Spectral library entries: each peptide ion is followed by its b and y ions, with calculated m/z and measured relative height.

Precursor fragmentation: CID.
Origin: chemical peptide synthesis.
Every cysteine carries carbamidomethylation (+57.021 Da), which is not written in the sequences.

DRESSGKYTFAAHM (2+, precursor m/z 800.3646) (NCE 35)
1) '272.14': 1 <b2>
2) '287.12': 14 <y2>
3) '358.15': 5 <y3>
4) '401.18': 1 <b3>
5) '429.19': 6 <y4>
6) '488.21': 2 <b4>
7) '575.24': 3 <b5>
8) '576.26': 7 <y5>
9) '621.79': 1 <b11++>
10) '632.26': 3 <b6>
11) '657.31': 2 <b12++>
12) '677.31': 13 <y6>
13) '725.84': 100 <b13++>
14) '742.85': 54 <y13++>
15) '760.36': 15 <b7>
16) '840.37': 8 <y7>
17) '923.42': 7 <b8>
18) '968.47': 2 <y8>
19) '1024.47': 4 <b9>
20) '1025.49': 3 <y9>
21) '1112.52': 1 <y10>
22) '1171.54': 10 <b10>
23) '1199.55': 4 <y11>
24) '1242.57': 17 <b11>
25) '1313.61': 43 <b12>
26) '1328.59': 2 <y12>

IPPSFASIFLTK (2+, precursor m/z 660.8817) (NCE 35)
1) '211.14': 4 <b2>
2) '508.31': 1 <y4>
3) '542.30': 2 <b5>
4) '555.81': 17 <y10++>
5) '604.34': 100 <y11++>
6) '613.33': 2 <b6>
7) '621.40': 2 <y5>
8) '708.43': 2 <y6>
9) '779.47': 3 <y7>
10) '926.53': 2 <y8>
11) '1013.57': 1 <y9>
12) '1110.62': 43 <y10>

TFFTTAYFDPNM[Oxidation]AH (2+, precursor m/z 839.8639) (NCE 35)
1) '249.12': 2 <b2>
2) '396.19': 3 <b3>
3) '488.19': 3 <y4>
4) '497.24': 7 <b4>
5) '585.24': 78 <y5>
6) '598.29': 7 <b5>
7) '642.27': 3 <y11++>
8) '669.32': 24 <b6>
9) '700.27': 81 <y6>
10) '715.81': 31 <y12++>
11) '789.34': 2 <y13++>
12) '847.34': 24 <y7>
13) '979.46': 26 <b8>
14) '1010.40': 100 <y8>
15) '1081.44': 43 <y9>
16) '1094.48': 29 <b9>
17) '1182.49': 21 <y10>
18) '1283.54': 16 <y11>
19) '1305.58': 2 <b11>
20) '1430.60': 5 <y12>
21) '1452.61': 2 <b12>
22) '1523.65': 3 <b13>

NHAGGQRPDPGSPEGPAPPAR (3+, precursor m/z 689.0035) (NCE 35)
1) '252.11': 14 <b2>
2) '304.68': 4 <y6++>
3) '323.15': 9 <b3>
4) '380.17': 1 <b4>
5) '437.19': 2 <b5>
6) '440.26': 5 <y4>
7) '446.24': 11 <y9++>
8) '467.22': 41 <b9++>
9) '489.75': 2 <y10++>
10) '565.25': 3 <b6>
11) '566.79': 19 <y12++>
12) '587.77': 8 <b12++>
13) '608.35': 6 <y6>
14) '636.30': 1 <b13++>
15) '665.37': 15 <y7>
16) '672.83': 3 <y14++>
17) '700.82': 6 <b14++>
18) '721.35': 5 <b7>
19) '729.33': 2 <b15++>
20) '750.88': 2 <y15++>
21) '794.42': 7 <y8>
22) '813.37': 5 <b17++>
23) '814.91': 2 <y16++>
24) '843.42': 9 <y17++>
25) '861.90': 1 <b18++>
26) '871.93': 72 <y18++>
27) '891.47': 11 <y9>
28) '907.45': 100 <y19++>
29) '910.43': 5 <b19++>
30) '933.43': 10 <b9>
31) '945.95': 3 <b20++>
32) '1132.57': 55 <y12>
33) '1174.53': 2 <b12>

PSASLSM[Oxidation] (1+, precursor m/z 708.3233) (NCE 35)
1) '253.09': 35 <y2>
2) '256.13': 13 <b3>
3) '343.16': 29 <b4>
4) '366.17': 20 <y3>
5) '453.20': 31 <y4>
6) '456.25': 100 <b5>
7) '524.24': 36 <y5>
8) '543.28': 92 <b6>
9) '611.27': 12 <y6>

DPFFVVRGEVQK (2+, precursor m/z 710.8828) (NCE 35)
1) '360.16': 2 <b3>
2) '374.24': 2 <y3>
3) '507.22': 2 <b4>
4) '531.31': 2 <y9++>
5) '560.30': 2 <y5>
6) '604.84': 7 <y10++>
7) '606.29': 2 <b5>
8) '637.83': 2 <b11++>
9) '653.37': 100 <y11++>
10) '815.47': 3 <y7>
11) '861.46': 2 <b7>
12) '914.54': 3 <y8>
13) '1047.53': 3 <b9>
14) '1061.61': 2 <y9>
15) '1146.59': 3 <b10>
16) '1274.65': 3 <b11>

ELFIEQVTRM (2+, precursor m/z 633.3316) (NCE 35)
1) '243.13': 7 <b2>
2) '306.16': 16 <y2>
3) '390.20': 10 <b3>
4) '407.21': 26 <y3>
5) '438.73': 1 <y7++>
6) '503.29': 10 <b4>
7) '506.28': 14 <y4>
8) '512.27': 10 <y8++>
9) '558.81': 100 <b9++>
10) '760.39': 4 <b6>
11) '763.38': 47 <y6>
12) '859.46': 12 <b7>
13) '876.46': 18 <y7>
14) '960.50': 11 <b8>
15) '1023.53': 15 <y8>
16) '1116.60': 9 <b9>

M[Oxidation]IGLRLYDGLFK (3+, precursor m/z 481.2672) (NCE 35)
1) '261.13': 5 <b2>
2) '294.18': 1 <y2>
3) '464.29': 5 <y4>
4) '506.28': 2 <y8++>
5) '562.83': 4 <y9++>
6) '579.31': 5 <y5>
7) '591.34': 100 <y10++>
8) '648.34': 8 <b11++>

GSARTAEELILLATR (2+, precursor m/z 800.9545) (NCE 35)
1) '276.17': 5 <y2>
2) '337.17': 3 <b7++>
3) '347.20': 14 <y3>
4) '372.20': 19 <b4>
5) '401.69': 2 <b8++>
6) '458.23': 13 <b9++>
7) '460.29': 20 <y4>
8) '464.79': 1 <y8++>
9) '473.25': 6 <b5>
10) '514.77': 19 <b10++>
11) '529.32': 2 <y9++>
12) '544.28': 10 <b6>
13) '571.31': 10 <b11++>
14) '573.37': 39 <y5>
15) '627.86': 3 <b12++>
16) '663.37': 2 <b13++>
17) '673.33': 60 <b7>
18) '686.46': 32 <y6>
19) '693.41': 11 <y12++>
20) '713.90': 3 <b14++>
21) '728.93': 20 <y13++>
22) '772.44': 7 <y14++>
23) '802.37': 9 <b8>
24) '915.45': 43 <b9>
25) '928.58': 100 <y8>
26) '1028.54': 57 <b10>
27) '1057.63': 48 <y9>
28) '1128.66': 64 <y10>
29) '1141.62': 51 <b11>
30) '1229.71': 92 <y11>
31) '1254.71': 33 <b12>
32) '1325.74': 23 <b13>
33) '1426.79': 22 <b14>

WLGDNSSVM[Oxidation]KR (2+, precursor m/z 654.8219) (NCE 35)
1) '300.17': 16 <b2>
2) '303.21': 5 <y2>
3) '357.19': 8 <b3>
4) '419.22': 11 <y7++>
5) '450.25': 14 <y3>
6) '472.22': 24 <b4>
7) '476.73': 5 <y8++>
8) '505.24': 65 <y9++>
9) '549.32': 14 <y4>
10) '561.78': 27 <y10++>
11) '567.77': 41 <b10++>
12) '586.26': 8 <b5>
13) '636.35': 100 <y5>
14) '723.38': 14 <y6>
15) '760.33': 5 <b7>
16) '837.42': 49 <y7>
17) '859.39': 8 <b8>
18) '952.45': 5 <y8>
19) '1006.43': 5 <b9>
20) '1009.47': 68 <y9>
21) '1122.56': 3 <y10>
22) '1134.52': 5 <b10>

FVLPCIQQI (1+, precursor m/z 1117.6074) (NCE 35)
1) '388.22': 2 <y3>
2) '501.30': 3 <y4>
3) '617.31': 4 <b5>
4) '730.40': 14 <b6>
5) '758.39': 100 <y6>
6) '858.45': 13 <b7>
7) '871.47': 33 <y7>
8) '986.51': 25 <b8>

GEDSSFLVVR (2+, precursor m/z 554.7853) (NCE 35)
1) '175.12': 27 <y1>
2) '187.07': 27 <b2>
3) '274.19': 100 <y2>
4) '302.10': 24 <b3>
5) '373.26': 100 <y3>
6) '389.13': 24 <b4>
7) '461.75': 15 <y8++>
8) '476.16': 42 <b5>
9) '486.34': 73 <y4>
10) '526.27': 42 <y9++>
11) '623.23': 30 <b6>
12) '633.41': 88 <y5>
13) '720.44': 52 <y6>
14) '736.31': 39 <b7>
15) '807.47': 42 <y7>
16) '835.38': 64 <b8>
17) '922.50': 97 <y8>
18) '934.45': 30 <b9>

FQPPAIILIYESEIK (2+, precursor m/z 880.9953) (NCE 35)
1) '276.13': 2 <b2>
2) '743.43': 100 <y13++>
3) '768.38': 1 <y6>
4) '994.55': 1 <y8>
5) '1107.63': 1 <y9>
6) '1388.80': 2 <y12>
7) '1485.86': 14 <y13>

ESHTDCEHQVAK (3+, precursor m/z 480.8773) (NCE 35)
1) '291.67': 33 <y5++>
2) '436.21': 100 <y7++>
3) '445.28': 33 <y4>
4) '493.72': 33 <y8++>
5) '544.25': 83 <y9++>
6) '582.34': 17 <y5>
7) '612.77': 33 <y10++>
8) '647.76': 83 <b11++>